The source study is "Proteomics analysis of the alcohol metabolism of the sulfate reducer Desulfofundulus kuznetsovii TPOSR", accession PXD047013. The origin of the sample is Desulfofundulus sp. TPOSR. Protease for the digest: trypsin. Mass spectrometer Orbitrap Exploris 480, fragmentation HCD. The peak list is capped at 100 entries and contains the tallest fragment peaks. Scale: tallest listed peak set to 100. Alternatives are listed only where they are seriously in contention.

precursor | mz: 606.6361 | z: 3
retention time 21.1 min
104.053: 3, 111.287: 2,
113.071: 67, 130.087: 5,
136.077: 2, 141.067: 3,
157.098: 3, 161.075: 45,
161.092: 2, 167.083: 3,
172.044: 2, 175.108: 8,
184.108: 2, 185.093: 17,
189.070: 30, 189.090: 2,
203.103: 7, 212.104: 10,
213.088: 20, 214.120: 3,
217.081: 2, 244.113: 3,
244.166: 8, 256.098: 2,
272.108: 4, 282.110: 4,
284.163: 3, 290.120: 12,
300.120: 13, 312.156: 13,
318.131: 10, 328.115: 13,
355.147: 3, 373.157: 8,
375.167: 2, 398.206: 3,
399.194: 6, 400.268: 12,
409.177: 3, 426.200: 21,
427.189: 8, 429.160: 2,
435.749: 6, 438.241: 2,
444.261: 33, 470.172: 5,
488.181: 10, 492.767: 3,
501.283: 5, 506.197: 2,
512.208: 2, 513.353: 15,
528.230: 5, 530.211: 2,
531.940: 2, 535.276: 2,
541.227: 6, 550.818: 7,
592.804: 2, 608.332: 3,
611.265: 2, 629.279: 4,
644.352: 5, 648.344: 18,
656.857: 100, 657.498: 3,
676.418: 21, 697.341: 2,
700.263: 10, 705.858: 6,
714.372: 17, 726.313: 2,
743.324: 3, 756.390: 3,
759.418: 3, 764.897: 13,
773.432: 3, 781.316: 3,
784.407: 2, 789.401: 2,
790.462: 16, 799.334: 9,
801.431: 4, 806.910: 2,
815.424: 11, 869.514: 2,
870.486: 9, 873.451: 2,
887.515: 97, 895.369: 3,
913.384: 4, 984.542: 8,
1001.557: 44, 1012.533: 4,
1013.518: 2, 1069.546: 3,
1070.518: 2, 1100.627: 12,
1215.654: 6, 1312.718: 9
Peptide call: GMTTDPDVNPNYIRPK - 99%
PTMs: none
Chemical formula: C78H124N22O26S
Monoisotopic mass: 1816.8778 Da
Error: +4.8 ppm
Explained intensity: 79%
Measured neutral mass: 1816.886 Da
Residues whose order the peaks leave open: G1-M2, P15-K16
Matched peaks:
- y2, 244.166
- y3, 400.268
- y4, 513.353
- y5, 676.418
- y6, 790.462
- y7, 887.515
- y7 2+, 444.261
- y8, 1001.557
- y8 2+, 501.283
- y9, 1100.627
- y9 2+, 550.818
- y10, 1215.654
- y10 2+, 608.332
- y11, 1312.718
- y11 2+, 656.857
- y12 2+, 714.372
- y13 2+, 764.897
- y14 2+, 815.424
- b2, 189.070
- b3, 290.120
- b5, 506.197
- y1-NH3, 130.087
- y6-NH3, 773.432
- y7-NH3, 870.486
- y7-NH3 2+, 435.749
- y8-NH3 2+, 492.767
- y11-NH3 2+, 648.344
- y12-NH3 2+, 705.858
- y13-NH3 2+, 756.390
- y14-NH3 2+, 806.910
- b3-H2O, 272.108
- b4-H2O, 373.157
- b5-H2O, 488.181
- b7-H2O, 700.263
- b8-H2O, 799.334
- b9-H2O, 913.384
- a2, 161.075
- internal TT-CO, 175.108
- internal NP-CO, 184.108
- internal DP-CO, 185.093
- internal TT, 203.103
- internal NP, 212.104
- internal DP, 213.088
- internal VN, 214.120
- internal TD, 217.081
- internal TTD-H2O, 300.120
- internal PDV, 312.156
- internal TTD, 318.131
- internal DPD, 328.115
- internal PNY, 375.167
- internal PDVN, 426.200
- internal PNYIR, 644.352
- immonium M, 104.053
- immonium Y, 136.077